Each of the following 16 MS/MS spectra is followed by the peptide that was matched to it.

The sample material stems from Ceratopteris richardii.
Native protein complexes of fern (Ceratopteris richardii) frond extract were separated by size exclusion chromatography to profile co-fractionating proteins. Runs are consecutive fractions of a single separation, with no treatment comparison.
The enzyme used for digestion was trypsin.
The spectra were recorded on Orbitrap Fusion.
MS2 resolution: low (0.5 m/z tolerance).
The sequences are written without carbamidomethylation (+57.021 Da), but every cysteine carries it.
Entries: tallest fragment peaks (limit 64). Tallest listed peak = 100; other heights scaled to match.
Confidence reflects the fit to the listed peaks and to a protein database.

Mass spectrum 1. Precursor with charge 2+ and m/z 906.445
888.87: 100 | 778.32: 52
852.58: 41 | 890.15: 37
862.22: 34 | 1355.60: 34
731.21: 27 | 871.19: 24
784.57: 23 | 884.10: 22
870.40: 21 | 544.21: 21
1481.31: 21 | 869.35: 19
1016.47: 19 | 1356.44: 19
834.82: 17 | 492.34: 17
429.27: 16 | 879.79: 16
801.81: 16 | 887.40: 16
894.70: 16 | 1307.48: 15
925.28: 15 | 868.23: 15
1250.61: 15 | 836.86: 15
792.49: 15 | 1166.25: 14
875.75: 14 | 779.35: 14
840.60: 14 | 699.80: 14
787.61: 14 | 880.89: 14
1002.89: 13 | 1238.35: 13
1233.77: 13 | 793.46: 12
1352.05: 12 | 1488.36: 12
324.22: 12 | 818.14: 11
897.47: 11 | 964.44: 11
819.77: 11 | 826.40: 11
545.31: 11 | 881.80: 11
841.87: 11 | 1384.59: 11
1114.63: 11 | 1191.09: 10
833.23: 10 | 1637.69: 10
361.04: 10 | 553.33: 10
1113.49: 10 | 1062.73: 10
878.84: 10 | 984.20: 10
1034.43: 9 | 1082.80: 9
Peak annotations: {"y(4)": 429.27, "y(5)": 544.21, "b(6)-NH3": 553.33, "y(7)": 778.32, "y(7) 13C": 779.35, "b(9)-H2O": 869.35, "b(9)-NH3": 870.40, "b(9)": 887.40, "prec-H2O++": 897.47, "y(8)": 925.28, "b(10)-H2O": 1016.47, "b(10)": 1034.43, "y(10)": 1113.49, "b(12)-H2O": 1250.61, "y(12)": 1355.60, "y(12) 13C": 1356.44}
Match: ANATVLESTFSFDPANK
Match probability: 90%
Other possibilities: nothing close
Molecular formula: C80H122N20O28
Matched intensity: 27%
Backbone bonds with an ion: 6 of 16
Protein: Uncharacterized protein (KP509_35G029200, A0A8T2QE96)
Observed mass: 1810.875 Da

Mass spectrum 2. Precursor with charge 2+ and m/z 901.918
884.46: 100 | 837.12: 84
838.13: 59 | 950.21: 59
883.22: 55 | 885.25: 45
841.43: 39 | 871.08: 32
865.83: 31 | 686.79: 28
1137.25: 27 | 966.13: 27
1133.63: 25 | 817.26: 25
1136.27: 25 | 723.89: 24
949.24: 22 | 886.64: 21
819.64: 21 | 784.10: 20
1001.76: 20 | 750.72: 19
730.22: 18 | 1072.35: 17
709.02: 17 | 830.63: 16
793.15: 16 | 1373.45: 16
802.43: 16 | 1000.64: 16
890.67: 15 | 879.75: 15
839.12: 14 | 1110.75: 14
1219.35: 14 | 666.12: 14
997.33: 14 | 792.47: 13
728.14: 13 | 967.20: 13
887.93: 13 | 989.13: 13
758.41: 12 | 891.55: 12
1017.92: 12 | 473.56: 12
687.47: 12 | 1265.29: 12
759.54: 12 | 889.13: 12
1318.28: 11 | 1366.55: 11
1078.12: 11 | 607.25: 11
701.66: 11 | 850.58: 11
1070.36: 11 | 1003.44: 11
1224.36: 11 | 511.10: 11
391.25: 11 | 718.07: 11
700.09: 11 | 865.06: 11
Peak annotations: {"y(7)": 837.12, "b(8)-NH3": 949.24, "y(8)": 950.21, "b(8)": 966.13, "b(8) 13C": 967.20, "y(10)": 1136.27, "y(11)": 1265.29}
Match: FNEFEGELPADLFM[+15.9949]K
Match probability: 90%
Other possibilities: nothing close
Molecular formula: C83H119N17O26S
Matched intensity: 18%
Backbone bonds with an ion: 4 of 14
Protein: Cell wall hydroxyproline-rich glycoprotein (KP509_32G025000, A0A8T2QTQ0)
Observed mass: 1801.821 Da

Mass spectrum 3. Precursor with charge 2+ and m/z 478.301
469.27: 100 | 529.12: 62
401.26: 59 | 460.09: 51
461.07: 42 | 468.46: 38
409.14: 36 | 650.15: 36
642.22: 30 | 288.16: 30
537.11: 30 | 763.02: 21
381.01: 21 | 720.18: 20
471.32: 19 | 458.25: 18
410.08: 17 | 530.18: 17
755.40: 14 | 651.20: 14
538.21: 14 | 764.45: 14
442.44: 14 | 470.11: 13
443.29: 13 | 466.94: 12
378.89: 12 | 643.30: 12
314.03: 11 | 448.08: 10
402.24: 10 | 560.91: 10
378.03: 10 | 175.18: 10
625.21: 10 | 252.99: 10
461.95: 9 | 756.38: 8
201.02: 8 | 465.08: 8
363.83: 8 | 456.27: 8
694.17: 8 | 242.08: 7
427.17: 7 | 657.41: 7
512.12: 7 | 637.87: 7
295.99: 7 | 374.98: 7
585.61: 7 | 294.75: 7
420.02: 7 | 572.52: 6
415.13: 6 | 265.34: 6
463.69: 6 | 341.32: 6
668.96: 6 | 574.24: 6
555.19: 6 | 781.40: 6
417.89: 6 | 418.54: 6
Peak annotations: {"y(1)": 175.18, "b(2)": 201.02, "y(2)": 288.16, "b(3)-H2O": 295.99, "b(3)": 314.03, "y(3)": 401.26, "y(3) 13C": 402.24, "b(4)-H2O": 409.14, "b(4)": 427.17, "prec-H2O++": 469.27, "y(4)": 529.12, "y(4) 13C": 530.18, "b(5)": 555.19, "y(5)": 642.22, "y(5) 13C": 643.30, "y(6)": 755.40, "y(6) 13C": 756.38, "b(7)-NH3": 764.45, "b(7)": 781.40}
Match: EALLQILR
Match probability: 99%
Other possibilities: nothing close
Molecular formula: C43H78N12O12
Matched intensity: 42%
Backbone bonds with an ion: 6 of 7
Protein: HECT-type E3 ubiquitin transferase (KP509_29G011900, A0A8T2R5R0)
Observed mass: 954.587 Da

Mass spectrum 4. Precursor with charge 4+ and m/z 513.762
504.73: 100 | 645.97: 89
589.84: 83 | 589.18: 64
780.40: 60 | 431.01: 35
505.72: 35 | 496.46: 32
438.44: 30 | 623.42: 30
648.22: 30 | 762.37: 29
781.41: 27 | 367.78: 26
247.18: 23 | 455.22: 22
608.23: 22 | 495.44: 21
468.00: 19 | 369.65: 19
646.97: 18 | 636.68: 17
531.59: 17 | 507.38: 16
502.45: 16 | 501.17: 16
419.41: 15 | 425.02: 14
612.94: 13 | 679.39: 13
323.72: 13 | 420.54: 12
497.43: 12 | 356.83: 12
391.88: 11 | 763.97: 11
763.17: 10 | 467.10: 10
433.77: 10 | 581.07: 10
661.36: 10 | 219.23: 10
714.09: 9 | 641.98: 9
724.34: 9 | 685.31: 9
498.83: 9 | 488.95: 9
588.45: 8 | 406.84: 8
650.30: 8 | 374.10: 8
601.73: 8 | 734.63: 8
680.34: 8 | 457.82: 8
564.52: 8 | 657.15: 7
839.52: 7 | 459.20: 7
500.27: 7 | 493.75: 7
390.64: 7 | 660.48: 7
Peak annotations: {"b(4)++": 219.23, "y(11)+++": 431.01, "b(8)++": 438.44, "y(4)-NH3": 500.27, "y(10)++": 589.18, "y(11)++": 645.97, "b(7)": 762.37}
Match: LADHDPLIDESSLEDVKR
Match probability: 99%
Other possibilities: nothing close
Molecular formula: C87H142N24O33
Matched intensity: 21%
Backbone bonds with an ion: 3 of 17
Protein: Uncharacterized protein (KP509_07G085000, A0A8T2UIV7)
Observed mass: 2051.019 Da

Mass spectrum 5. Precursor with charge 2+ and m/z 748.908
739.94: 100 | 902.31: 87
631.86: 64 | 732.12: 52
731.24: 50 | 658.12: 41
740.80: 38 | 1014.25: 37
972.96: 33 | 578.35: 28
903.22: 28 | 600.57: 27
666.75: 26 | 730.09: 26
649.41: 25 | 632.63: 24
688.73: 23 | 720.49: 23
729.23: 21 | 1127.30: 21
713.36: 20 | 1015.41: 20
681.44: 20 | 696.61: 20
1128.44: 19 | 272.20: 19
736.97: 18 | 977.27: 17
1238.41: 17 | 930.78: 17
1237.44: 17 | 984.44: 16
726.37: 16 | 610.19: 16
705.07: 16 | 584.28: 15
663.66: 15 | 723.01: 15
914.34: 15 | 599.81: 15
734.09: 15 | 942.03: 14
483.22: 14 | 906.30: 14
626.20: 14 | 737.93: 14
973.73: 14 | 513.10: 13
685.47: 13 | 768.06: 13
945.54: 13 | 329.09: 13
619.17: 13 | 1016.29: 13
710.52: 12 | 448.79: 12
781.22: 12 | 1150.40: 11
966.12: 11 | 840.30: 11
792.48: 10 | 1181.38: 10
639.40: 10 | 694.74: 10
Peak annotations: {"y(3)": 329.09, "b(6)": 483.22, "y(6)": 658.12, "y(15)++": 713.36, "y(7)": 729.23, "prec-H2O++": 739.94, "b(9)": 768.06, "y(10)": 1014.25, "y(10) 13C": 1015.41, "y(11)": 1127.30, "b(13)-H2O": 1150.40}
Match: AAAGVLGDLADTLGPR
Match probability: 90%
Other possibilities: nothing close
Molecular formula: C64H109N19O22
Matched intensity: 22%
Backbone bonds with an ion: 6 of 15
Protein: Importin N-terminal domain-containing protein (KP509_09G046600, A0A8T2U3Y0)
Observed mass: 1495.801 Da

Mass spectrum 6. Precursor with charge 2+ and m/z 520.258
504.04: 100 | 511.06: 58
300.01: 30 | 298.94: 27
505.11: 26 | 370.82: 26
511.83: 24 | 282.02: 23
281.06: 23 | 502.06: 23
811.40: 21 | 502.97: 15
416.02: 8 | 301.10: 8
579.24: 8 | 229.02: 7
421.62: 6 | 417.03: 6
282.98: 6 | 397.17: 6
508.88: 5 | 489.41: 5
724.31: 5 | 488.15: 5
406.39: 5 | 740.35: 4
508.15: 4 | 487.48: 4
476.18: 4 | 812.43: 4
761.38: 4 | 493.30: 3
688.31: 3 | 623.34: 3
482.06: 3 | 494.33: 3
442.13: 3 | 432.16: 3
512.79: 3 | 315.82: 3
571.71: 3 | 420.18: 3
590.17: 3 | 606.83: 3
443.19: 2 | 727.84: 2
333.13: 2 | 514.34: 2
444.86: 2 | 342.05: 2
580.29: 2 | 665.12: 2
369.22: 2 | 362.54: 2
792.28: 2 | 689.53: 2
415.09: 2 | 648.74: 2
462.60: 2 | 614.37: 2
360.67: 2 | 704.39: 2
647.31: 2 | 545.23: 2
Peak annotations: {"b(2)": 229.02, "y(4)": 476.18, "prec-H2O++": 511.06, "y(5)": 623.34, "b(6)": 665.12, "y(7)": 811.40, "y(7) 13C": 812.43}
Match: LDSTM[+15.9949]TSLR
Match probability: 99%
Other possibilities: nothing close
Molecular formula: C41H74N12O17S
Matched intensity: 17%
Backbone bonds with an ion: 4 of 8
Protein: Major facilitator superfamily (MFS) profile domain-containing protein (KP509_06G082500, A0A8T2UMV9)
Observed mass: 1038.501 Da

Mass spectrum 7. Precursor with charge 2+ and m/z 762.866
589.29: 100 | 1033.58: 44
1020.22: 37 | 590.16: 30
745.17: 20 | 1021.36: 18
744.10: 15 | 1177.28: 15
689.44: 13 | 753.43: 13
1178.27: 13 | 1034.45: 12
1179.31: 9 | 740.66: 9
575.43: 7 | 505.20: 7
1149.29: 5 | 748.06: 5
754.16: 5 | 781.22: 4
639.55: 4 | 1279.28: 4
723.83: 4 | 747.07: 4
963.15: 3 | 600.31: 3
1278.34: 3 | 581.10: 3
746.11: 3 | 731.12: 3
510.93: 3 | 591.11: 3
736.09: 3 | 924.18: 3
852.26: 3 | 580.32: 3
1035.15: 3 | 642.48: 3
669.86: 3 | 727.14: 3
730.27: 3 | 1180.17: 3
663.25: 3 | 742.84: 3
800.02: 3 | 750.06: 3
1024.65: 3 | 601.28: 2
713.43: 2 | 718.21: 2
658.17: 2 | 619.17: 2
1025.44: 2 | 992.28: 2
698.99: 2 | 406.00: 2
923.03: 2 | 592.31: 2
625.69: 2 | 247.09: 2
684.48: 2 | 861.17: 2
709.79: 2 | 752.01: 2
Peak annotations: {"b(2)": 247.09, "b(4)": 505.20, "b(7)": 744.10, "prec-H2O++": 753.43, "y(6)": 781.22, "y(7)": 852.26, "y(9)": 1020.22, "y(9) 13C": 1021.36, "y(10)": 1149.29, "y(11)": 1278.34}
Match: VFEEPAADVQYEK
Match probability: 99%
Other possibilities: nothing close
Molecular formula: C69H101N15O24
Matched intensity: 22%
Backbone bonds with an ion: 5 of 12
Protein: MBD domain-containing protein (KP509_14G023800, A0A8T2T6B2)
Observed mass: 1523.717 Da

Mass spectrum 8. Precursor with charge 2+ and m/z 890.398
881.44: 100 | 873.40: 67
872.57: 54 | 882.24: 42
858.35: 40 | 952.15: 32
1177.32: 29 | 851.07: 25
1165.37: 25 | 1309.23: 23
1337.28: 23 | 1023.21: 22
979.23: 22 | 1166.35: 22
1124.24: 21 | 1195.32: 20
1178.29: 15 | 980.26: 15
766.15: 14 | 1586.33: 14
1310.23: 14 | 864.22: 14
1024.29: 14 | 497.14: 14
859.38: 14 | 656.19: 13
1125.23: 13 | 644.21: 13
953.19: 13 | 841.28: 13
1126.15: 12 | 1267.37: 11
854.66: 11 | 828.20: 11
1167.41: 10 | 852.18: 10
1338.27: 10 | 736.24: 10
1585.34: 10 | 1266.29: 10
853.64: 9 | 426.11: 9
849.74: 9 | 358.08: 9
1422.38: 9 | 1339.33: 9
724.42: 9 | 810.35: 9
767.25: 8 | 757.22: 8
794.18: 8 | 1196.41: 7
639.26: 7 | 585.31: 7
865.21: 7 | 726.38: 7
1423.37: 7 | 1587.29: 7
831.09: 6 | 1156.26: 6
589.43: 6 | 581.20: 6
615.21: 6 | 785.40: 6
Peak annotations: {"b(3)-NH3 or y(8)++": 426.11, "b(4)-NH3": 497.14, "b(5)": 615.21, "y(7)": 736.24, "y(8)": 851.07, "y(8) 13C": 852.18, "prec-H2O++": 881.44, "y(9)": 979.23, "y(9) 13C": 980.26, "b(9)-NH3": 1156.26, "y(10)": 1165.37, "y(10) 13C": 1166.35, "y(11)": 1266.29, "y(12)": 1337.28, "y(12) 13C": 1338.27}
Match: QWQATWQDEQTSGSK
Match probability: 90%
Other possibilities: nothing close
Molecular formula: C76H110N22O28
Matched intensity: 29%
Backbone bonds with an ion: 6 of 14
Protein: Uncharacterized protein (KP509_20G033200, A0A8T2SF07)
Observed mass: 1778.781 Da

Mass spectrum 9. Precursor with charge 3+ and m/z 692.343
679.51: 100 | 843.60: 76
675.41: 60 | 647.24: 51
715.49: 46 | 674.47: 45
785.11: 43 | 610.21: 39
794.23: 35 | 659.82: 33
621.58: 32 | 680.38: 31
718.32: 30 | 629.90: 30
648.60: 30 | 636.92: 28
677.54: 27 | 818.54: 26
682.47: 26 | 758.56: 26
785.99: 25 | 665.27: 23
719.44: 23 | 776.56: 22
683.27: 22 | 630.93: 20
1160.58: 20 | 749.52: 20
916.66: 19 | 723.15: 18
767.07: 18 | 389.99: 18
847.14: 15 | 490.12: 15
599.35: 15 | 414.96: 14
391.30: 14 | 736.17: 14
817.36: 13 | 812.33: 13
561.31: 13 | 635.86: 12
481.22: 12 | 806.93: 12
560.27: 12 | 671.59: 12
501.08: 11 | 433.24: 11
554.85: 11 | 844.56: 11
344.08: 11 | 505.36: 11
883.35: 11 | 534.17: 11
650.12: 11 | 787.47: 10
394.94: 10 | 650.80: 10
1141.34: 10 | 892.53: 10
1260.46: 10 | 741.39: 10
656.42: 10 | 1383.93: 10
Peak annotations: {"y(5)": 560.27, "b(12)++": 629.90, "y(6)": 647.24, "b(13)++": 679.51, "y(7)": 718.32, "b(15)-H2O++": 749.52, "b(15)++": 758.56, "b(16)-H2O++": 785.11, "b(16)++": 794.23, "y(8)": 817.36, "b(17)++": 843.60, "y(9) or y(17)++": 916.66}
Match: VGSSNVEEEVEVVASAVDQK
Match probability: 90%
Other possibilities: nothing close
Molecular formula: C86H143N23O36
Matched intensity: 32%
Backbone bonds with an ion: 6 of 19
Protein: S1 motif domain-containing protein (KP509_32G048200, A0A8T2QT36)
Observed mass: 2074.007 Da

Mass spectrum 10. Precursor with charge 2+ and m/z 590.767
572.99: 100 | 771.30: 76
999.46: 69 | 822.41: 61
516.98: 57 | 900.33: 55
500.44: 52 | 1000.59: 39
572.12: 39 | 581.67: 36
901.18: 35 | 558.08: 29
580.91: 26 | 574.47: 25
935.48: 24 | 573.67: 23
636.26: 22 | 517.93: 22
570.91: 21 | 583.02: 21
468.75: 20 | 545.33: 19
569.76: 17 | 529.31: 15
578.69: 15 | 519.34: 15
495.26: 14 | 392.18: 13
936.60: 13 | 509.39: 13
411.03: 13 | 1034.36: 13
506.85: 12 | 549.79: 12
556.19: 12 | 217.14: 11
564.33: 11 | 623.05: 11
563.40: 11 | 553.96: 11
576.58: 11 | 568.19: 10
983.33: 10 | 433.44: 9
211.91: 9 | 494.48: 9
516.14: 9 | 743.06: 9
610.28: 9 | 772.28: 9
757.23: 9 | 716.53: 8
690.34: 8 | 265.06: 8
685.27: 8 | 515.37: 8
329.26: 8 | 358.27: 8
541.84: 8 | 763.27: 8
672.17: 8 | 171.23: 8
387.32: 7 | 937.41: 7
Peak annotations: {"y(3)-H2O": 392.18, "y(4)": 509.39, "b(4)": 558.08, "prec-H2O++": 581.67, "b(5)": 672.17, "b(6)": 771.30, "b(6) 13C": 772.28, "b(7)": 900.33, "b(7) 13C": 901.18, "b(8)": 999.46, "b(8) 13C": 1000.59}
Match: NEQWNVEVY
Match probability: 99%
Other possibilities: nothing close
Molecular formula: C53H73N13O18
Matched intensity: 29%
Backbone bonds with an ion: 5 of 8
Observed mass: 1179.519 Da

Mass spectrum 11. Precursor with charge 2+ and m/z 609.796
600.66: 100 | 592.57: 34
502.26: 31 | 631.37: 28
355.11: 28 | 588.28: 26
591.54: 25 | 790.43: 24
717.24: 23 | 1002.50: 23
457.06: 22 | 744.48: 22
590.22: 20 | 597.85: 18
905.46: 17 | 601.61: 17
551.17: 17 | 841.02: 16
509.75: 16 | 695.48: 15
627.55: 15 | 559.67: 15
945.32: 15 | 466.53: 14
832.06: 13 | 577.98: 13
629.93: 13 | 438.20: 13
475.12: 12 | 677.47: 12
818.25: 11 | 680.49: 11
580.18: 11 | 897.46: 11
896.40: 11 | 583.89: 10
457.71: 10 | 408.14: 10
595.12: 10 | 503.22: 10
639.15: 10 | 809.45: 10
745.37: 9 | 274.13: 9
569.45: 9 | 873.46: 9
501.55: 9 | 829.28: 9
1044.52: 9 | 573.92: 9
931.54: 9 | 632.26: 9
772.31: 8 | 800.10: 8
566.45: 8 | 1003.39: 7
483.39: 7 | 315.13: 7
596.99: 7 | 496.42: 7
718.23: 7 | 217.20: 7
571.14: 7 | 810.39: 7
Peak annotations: {"b(2)": 217.20, "y(2)": 274.13, "b(4)-H2O": 457.06, "b(4)": 475.12, "y(4)": 502.26, "y(4) 13C": 503.22, "b(5)-NH3": 571.14, "b(5)": 588.28, "prec-H2O++": 600.66, "y(5)": 631.37, "y(5) 13C": 632.26, "b(6)": 717.24, "b(6) 13C": 718.23, "y(6)": 744.48, "y(6) 13C": 745.37, "y(7)": 873.46, "b(8)": 945.32, "y(8)": 1002.50, "y(8) 13C": 1003.39, "b(9)": 1044.52}
Match: TDEELEEVVR
Match probability: 99%
Other possibilities: nothing close
Molecular formula: C50H83N13O22
Matched intensity: 40%
Backbone bonds with an ion: 7 of 9
Protein: Amine oxidase domain-containing protein (KP509_30G068700, A0A8T2R5S4)
Observed mass: 1217.577 Da

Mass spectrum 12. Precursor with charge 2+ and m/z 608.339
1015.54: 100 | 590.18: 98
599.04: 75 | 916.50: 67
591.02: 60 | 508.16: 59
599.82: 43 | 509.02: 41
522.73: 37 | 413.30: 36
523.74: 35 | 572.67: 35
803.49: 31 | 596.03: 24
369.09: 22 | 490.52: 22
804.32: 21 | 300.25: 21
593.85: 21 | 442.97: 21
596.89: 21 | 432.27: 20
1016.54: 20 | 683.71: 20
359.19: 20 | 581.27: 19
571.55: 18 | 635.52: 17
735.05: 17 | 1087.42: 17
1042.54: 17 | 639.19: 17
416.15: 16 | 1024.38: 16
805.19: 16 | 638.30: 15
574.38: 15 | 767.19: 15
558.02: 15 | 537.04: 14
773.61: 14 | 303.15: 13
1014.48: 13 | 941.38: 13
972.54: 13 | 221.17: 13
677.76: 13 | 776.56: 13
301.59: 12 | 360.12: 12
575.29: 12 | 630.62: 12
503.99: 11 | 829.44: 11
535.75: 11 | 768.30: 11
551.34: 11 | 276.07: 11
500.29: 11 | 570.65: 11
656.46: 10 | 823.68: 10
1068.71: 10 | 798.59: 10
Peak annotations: {"y(2)": 276.07, "b(3)": 300.25, "b(4)": 413.30, "y(4)": 432.27, "y(9)++": 508.16, "y(10)++": 558.02, "prec-H2O++": 599.04, "b(6)-H2O": 638.30, "b(6)": 656.46, "y(7)": 803.49, "y(8)": 916.50, "y(9)": 1015.54, "y(9) 13C": 1016.54}
Match: TVVINEQGVTR
Match probability: 99%
Other possibilities: nothing close
Molecular formula: C51H90N16O18
Matched intensity: 32%
Backbone bonds with an ion: 7 of 10
Protein: Proteasome subunit beta (KP509_24G046300, A0A8T2RW87)
Observed mass: 1214.663 Da

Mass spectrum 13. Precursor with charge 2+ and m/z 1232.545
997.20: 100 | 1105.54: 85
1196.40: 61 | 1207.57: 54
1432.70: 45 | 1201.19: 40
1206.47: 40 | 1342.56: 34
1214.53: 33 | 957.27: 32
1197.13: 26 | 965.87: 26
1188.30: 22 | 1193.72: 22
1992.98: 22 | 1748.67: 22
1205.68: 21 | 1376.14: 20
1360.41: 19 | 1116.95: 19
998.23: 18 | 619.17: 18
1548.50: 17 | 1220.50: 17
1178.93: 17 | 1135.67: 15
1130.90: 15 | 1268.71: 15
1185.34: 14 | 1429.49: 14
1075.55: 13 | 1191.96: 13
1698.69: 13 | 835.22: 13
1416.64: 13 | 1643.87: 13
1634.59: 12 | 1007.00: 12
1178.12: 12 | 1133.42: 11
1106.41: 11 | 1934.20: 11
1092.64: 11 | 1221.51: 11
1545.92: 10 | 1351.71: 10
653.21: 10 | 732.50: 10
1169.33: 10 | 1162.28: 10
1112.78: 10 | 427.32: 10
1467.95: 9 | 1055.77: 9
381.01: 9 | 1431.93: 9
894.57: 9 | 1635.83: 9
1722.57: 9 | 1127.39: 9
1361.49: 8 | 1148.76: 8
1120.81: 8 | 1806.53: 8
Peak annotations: {"y(5)": 619.17, "y(17)++": 997.20, "y(9)": 1105.54, "y(9) 13C": 1106.41, "y(20)++": 1133.42, "y(10)": 1220.50, "y(10) 13C": 1221.51, "b(13)-NH3": 1342.56, "y(12)": 1432.70, "y(14)": 1634.59, "b(16)": 1698.69, "y(15)": 1748.67, "y(17)": 1992.98}
Match: VVSADPFNSDPDDPELM[+15.9949]SEEVR
Match probability: 90%
Other possibilities: nothing close
Molecular formula: C103H158N26O42S
Matched intensity: 32%
Backbone bonds with an ion: 9 of 21
Protein: Mg-protoporphyrin IX chelatase (KP509_35G036500, A0A8T2QFQ5)
Observed mass: 2463.075 Da

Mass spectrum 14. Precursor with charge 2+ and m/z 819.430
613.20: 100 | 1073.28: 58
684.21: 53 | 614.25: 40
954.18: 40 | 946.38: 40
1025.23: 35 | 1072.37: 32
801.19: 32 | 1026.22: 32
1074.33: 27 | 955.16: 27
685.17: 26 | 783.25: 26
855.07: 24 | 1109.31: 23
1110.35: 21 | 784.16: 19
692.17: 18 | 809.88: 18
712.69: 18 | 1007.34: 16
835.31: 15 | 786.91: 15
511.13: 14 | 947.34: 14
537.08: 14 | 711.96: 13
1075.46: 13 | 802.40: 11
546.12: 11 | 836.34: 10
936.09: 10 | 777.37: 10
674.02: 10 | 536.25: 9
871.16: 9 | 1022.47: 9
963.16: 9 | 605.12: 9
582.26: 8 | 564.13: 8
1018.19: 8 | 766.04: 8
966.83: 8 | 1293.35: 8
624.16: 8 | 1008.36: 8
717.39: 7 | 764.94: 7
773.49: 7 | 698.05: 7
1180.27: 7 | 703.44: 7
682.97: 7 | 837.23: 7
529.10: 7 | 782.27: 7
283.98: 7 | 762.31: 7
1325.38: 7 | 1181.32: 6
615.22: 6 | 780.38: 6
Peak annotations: {"b(6)-H2O": 511.13, "b(6)": 529.10, "y(9)-H2O++": 546.12, "y(5)": 613.20, "y(5) 13C": 614.25, "b(7)-H2O": 674.02, "y(6)": 684.21, "y(6) 13C": 685.17, "b(7)": 692.17, "y(13)++": 712.69, "y(7)": 783.25, "b(8)": 855.07, "y(8)": 946.38, "y(8) 13C": 947.34, "b(9)": 954.18, "b(9) 13C": 955.16, "b(10)-H2O": 1007.34, "b(10)-H2O 13C": 1008.36, "b(10)": 1025.23, "y(9)": 1109.31}
Match: DVVGSAYYVAPEVLR
Match probability: 99%
Other possibilities: nothing close
Molecular formula: C75H116N18O23
Matched intensity: 50%
Backbone bonds with an ion: 6 of 14
Observed mass: 1636.845 Da

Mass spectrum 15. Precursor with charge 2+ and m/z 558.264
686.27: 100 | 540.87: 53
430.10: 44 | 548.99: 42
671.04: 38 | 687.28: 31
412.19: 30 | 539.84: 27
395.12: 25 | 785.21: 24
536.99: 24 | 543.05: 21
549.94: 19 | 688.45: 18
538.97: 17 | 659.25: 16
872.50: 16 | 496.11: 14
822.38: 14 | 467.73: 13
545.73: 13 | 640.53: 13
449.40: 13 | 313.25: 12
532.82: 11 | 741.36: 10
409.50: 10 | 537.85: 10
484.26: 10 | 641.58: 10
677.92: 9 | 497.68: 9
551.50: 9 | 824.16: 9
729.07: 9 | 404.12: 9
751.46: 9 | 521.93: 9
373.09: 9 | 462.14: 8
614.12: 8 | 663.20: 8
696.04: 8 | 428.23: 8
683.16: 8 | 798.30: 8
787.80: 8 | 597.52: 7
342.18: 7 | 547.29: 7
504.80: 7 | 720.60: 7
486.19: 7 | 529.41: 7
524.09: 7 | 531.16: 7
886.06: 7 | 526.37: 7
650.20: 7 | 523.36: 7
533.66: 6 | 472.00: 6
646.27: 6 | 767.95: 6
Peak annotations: {"y(3)": 373.09, "b(5)-H2O": 412.19, "b(5)": 430.10, "prec-H2O++": 548.99, "y(6)": 686.27, "y(6) 13C": 687.28, "y(7)": 785.21, "y(8) or b(9)": 872.50}
Match: GDASVPDTEPK
Match probability: 99%
Other possibilities: nothing close
Molecular formula: C46H74N12O20
Matched intensity: 31%
Backbone bonds with an ion: 3 of 10
Protein: RCC1-like domain-containing protein (KP509_38G035100, A0A8T2Q3J7)
Observed mass: 1114.513 Da

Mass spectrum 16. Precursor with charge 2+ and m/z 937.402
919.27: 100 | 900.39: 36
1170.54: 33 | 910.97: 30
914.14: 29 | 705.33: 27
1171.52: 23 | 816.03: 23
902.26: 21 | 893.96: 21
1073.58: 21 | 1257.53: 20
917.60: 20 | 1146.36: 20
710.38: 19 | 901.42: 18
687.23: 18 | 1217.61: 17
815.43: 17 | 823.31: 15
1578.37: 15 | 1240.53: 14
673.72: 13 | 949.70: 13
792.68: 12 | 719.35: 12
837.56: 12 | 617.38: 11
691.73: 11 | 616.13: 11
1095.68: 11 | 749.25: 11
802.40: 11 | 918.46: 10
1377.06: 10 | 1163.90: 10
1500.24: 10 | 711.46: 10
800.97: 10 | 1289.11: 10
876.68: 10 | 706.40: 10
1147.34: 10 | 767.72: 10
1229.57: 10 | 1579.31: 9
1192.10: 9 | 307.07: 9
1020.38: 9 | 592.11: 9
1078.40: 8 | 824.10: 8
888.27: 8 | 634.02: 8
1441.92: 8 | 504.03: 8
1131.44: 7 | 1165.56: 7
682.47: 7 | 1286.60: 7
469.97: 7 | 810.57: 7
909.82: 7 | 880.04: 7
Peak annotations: {"b(4)-H2O": 469.97, "b(5)": 617.38, "b(6)-NH3": 687.23, "y(6)": 710.38, "y(6) 13C": 711.46, "y(7)": 823.31, "y(9)": 1073.58, "b(10)-H2O": 1146.36, "b(10)-H2O 13C": 1147.34, "y(10)": 1170.54, "y(10) 13C": 1171.52, "y(11)-NH3": 1240.53, "y(11)": 1257.53}
Match: [-17.0265]-QFDNESPYSIM[+15.9949]FGPDK
Match probability: 90%
Other possibilities: nothing close
Molecular formula: C84H116N18O29S
Matched intensity: 23%
Backbone bonds with an ion: 5 of 15
Protein: Calnexin (KP509_17G045700, A0A8T2SXH7)
Observed mass: 1872.789 Da